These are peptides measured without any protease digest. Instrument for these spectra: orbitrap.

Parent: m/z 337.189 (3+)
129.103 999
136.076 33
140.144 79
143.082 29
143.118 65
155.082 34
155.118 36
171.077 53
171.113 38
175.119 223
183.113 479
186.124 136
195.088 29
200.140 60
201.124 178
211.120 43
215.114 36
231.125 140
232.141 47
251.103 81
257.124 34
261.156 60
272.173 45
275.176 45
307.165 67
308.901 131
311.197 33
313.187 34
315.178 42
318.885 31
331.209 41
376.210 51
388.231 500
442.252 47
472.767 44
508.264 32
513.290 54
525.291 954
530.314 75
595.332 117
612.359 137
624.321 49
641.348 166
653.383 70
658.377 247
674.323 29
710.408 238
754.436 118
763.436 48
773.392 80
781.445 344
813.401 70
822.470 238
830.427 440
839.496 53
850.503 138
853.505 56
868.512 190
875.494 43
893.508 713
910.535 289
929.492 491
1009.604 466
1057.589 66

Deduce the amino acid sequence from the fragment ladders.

Taking the precursor at m/z 337.189 with its charge of 3+, we get a neutral mass of 1008.545 Da.

From a start of water plus a proton (19.018), the y ions read from the C-terminal end:
y1 175.119: +156.101 = R
y2 232.141: +57.022 = G
y3 331.209: +99.068 = V
y4 388.231: +57.022 = G
y5 525.291: +137.060 = H
y6 653.383: +128.092 = K
y7 710.408: +57.025 = G
y8 781.445: +71.037 = A
What is left from the last y ion to MH+: 228.11 = perhaps D + L/I, or E + V, or M + P (order unknown)

Together the steps give [228.11]AGKHGVGR, with each open stretch written as its mass.

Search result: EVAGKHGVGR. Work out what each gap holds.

228.11: EV, 228.111 by calculation
Peptide mass: 1008.546 Da (calculated).

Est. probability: 99%
Identified fragments: y(5) at 525.291, y(4) at 388.231, y(8) at 781.445, y(7) at 710.408, y(1) at 175.119, a(2) at 201.124, y(6) at 653.383, y(2) at 232.141, y(3) at 331.209, y(2)-NH3 at 215.114, y(5)-NH3 at 508.264